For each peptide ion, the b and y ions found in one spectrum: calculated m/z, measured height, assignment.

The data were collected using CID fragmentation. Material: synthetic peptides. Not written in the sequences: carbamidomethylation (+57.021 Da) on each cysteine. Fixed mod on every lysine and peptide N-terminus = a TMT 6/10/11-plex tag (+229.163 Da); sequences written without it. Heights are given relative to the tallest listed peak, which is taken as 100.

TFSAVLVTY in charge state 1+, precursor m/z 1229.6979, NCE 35
478.286	4	b2
565.318	12	b3
636.355	32	b4
735.424	70	b5
848.508	95	b6
947.576	100	b7
1048.624	53	b8

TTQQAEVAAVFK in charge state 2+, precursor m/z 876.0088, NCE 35
331.218	14	b1
376.276	38	y1
432.266	14	b2
523.344	100	y2
532.321	7	y8++
560.324	32	b3
622.413	53	y3
660.380	16	y10++
688.383	57	b4
693.450	73	y4
710.904	3	y11++
759.420	93	b5
764.487	92	y5
863.555	39	y6
888.462	84	b6
987.531	91	b7
992.598	53	y7
1058.568	78	b8
1063.635	61	y8
1129.605	72	b9
1191.693	32	y9
1228.673	62	b10
1319.752	15	y10
1375.742	22	b11
1420.800	23	y11

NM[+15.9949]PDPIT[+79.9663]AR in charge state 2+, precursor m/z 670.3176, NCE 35
246.156	11	y2
344.213	2	b1
376.671	2	y6++
427.170	2	y3
491.249	5	b2
540.254	27	y4
588.301	2	b3
637.307	55	y5
703.328	100	b4
752.334	1	y6
849.387	5	y7
913.465	5	b6
996.422	19	y8
1165.516	2	b8

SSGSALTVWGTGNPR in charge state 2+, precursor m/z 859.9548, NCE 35
272.172	11	y2
317.202	16	b1
386.215	7	y3
394.196	1	y7++
404.234	14	b2
443.236	14	y4
461.256	14	b3
544.284	9	y5
548.288	36	b4
550.796	1	y10++
586.315	5	y11++
601.305	62	y6
619.325	67	b5
629.831	2	y12++
658.341	5	y13++
701.857	4	y14++
732.409	73	b6
787.385	100	y7
833.457	70	b7
886.453	44	y8
932.525	67	b8
987.501	75	y9
1100.585	53	y10
1118.604	39	b9
1171.622	31	y11
1175.626	15	b10
1258.654	20	y12
1276.673	12	b11
1315.675	36	y13
1333.695	8	b12
1402.707	46	y14
1447.738	34	b13
1544.791	11	b14

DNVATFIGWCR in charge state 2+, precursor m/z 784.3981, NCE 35
335.150	9	y2
345.197	88	b1
346.171	6	y5++
459.240	53	b2
521.229	9	y3
555.282	3	y9++
558.308	69	b3
578.250	50	y4
629.346	50	b4
691.334	38	y5
730.393	84	b5
838.403	38	y6
877.462	69	b6
939.451	53	y7
990.546	84	b7
1010.488	84	y8
1047.567	53	b8
1109.556	28	y9
1223.599	100	y10
1233.646	19	b9
1393.677	25	b10

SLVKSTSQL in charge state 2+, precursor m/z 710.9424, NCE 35
317.202	8	b1
347.193	1	y3
430.286	14	b2
443.810	16	b4++
487.326	12	b5++
496.303	1	y7++
529.355	14	b3
537.850	28	b6++
552.845	1	y8++
581.366	33	b7++
645.395	100	b8++
886.613	7	b4
892.530	24	y6
973.645	4	b5
991.599	14	y7
1074.692	3	b6
1104.683	10	y8
1161.724	4	b7

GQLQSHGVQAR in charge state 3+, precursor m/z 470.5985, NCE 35
175.119	6	y1
246.156	2	y2
265.656	1	y5++
287.192	2	b1
334.185	36	y6++
374.215	11	y3
377.701	15	y7++
415.250	35	b2
440.746	16	b6++
441.731	7	y8++
473.283	2	y4
498.273	2	y9++
518.790	9	b8++
528.334	27	b3
530.305	100	y5
562.302	1	y10++
582.820	8	b9++
618.338	12	b10++
656.393	33	b4
667.363	24	y6
743.425	29	b5
754.395	25	y7
882.454	2	y8

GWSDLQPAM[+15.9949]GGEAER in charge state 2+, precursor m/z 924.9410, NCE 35
675.330	100	b4
788.414	20	b5
933.409	10	y9
1174.552	50	y11

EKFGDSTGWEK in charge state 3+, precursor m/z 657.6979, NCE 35
359.213	6	b1
376.276	12	y1
432.273	2	b3++
460.784	3	b4++
505.318	11	y2
518.297	100	b5++
561.813	10	b6++
612.337	14	b7++
640.848	16	b8++
691.398	4	y3
733.888	10	b9++
748.419	13	y4
798.409	15	b10++
806.940	12	y10++
849.467	4	y5
936.499	42	y6
1035.588	3	b5
1051.526	1	y7
1108.547	1	y8
1255.616	1	y9

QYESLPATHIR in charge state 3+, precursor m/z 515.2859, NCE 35
175.119	3	y1
288.203	4	y2
347.703	100	y6++
358.229	2	b1
404.245	6	y7++
425.262	7	y3
447.761	4	y8++
521.292	5	b2
526.310	11	y4
597.347	9	y5
628.827	5	b9++
650.335	8	b3
685.369	5	b10++
694.399	82	y6
737.367	28	b4
850.451	38	b5
894.516	1	y8

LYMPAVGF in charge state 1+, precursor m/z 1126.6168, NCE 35
343.254	9	b1
490.266	7	y5
506.318	45	b2
621.307	4	y6
637.358	100	b3
734.411	5	b4
784.370	1	y7
805.448	48	b5
904.516	99	b6
961.538	26	b7

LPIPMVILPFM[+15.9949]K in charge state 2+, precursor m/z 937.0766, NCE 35
343.254	60	b1
440.307	7	b2
553.391	60	b3
660.885	13	y9++
765.953	13	y11++
767.432	67	y4
781.484	13	b5
880.553	40	b6
993.637	33	b7
1092.669	7	y7
1106.721	40	b8
1320.762	80	y9
1530.899	100	y11

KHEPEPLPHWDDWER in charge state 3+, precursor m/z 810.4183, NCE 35
294.218	2	b1++
362.747	9	b2++
427.268	33	b3++
453.691	1	y6++
475.795	3	b4++
490.241	22	y3
522.220	3	y7++
540.316	32	b5++
570.747	27	y8++
587.428	6	b1
588.843	10	b6++
605.268	18	y4
627.289	1	y9++
645.385	39	b7++
675.815	8	y10++
720.295	8	y5
724.487	13	b2
740.336	1	y11++
762.440	9	b9++
788.863	100	y12++
853.530	19	b3
855.480	3	b10++
906.374	13	y6
912.994	23	b11++
921.913	2	y14++
970.507	28	b12++
1043.433	4	y7
1063.547	4	b13++
1079.625	19	b5
1128.068	14	b14++
1140.486	34	y8
1176.678	3	b6
1253.570	3	y9
1289.762	9	b7
1350.623	14	y10
1576.718	13	y12